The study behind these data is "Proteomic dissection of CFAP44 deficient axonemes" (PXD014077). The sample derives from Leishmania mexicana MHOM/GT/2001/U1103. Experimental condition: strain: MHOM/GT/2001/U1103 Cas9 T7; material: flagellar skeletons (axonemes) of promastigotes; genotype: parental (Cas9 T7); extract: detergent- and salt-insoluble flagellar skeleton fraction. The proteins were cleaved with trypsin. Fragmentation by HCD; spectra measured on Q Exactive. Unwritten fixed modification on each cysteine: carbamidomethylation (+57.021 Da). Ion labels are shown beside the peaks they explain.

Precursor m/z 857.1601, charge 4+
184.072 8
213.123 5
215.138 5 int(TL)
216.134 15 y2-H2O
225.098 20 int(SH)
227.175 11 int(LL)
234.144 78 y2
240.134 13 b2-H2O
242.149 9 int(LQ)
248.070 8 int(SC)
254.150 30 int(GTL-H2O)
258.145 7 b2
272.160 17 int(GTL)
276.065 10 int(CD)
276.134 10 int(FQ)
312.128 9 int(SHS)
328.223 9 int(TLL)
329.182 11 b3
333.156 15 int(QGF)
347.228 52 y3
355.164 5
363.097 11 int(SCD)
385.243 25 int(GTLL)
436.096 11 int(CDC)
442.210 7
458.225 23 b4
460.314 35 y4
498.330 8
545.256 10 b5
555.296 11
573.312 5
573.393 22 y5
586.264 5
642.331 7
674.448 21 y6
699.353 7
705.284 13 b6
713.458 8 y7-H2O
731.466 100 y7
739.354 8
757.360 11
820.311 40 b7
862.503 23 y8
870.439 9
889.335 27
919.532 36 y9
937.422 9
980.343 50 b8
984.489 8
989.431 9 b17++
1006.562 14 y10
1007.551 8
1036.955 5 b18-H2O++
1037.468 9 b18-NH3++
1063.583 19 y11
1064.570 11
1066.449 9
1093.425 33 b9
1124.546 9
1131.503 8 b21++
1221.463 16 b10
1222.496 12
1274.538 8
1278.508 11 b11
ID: KEAESCDCLQGFQLSHSLGGGTGSGMGTLLISK
Chance of being right: 99%
Alternatives: none found
Modifications: only the fixed ones; Formula: C142H233N41O51S3; Monoisotopic mass: 3424.6061 Da; Error: +1.5 ppm; Matched intensity: 82%; Bonds covered: 22 of 32; Order not shown by the fragments: K1-E2, F12-S17, L18-G21, S32-K33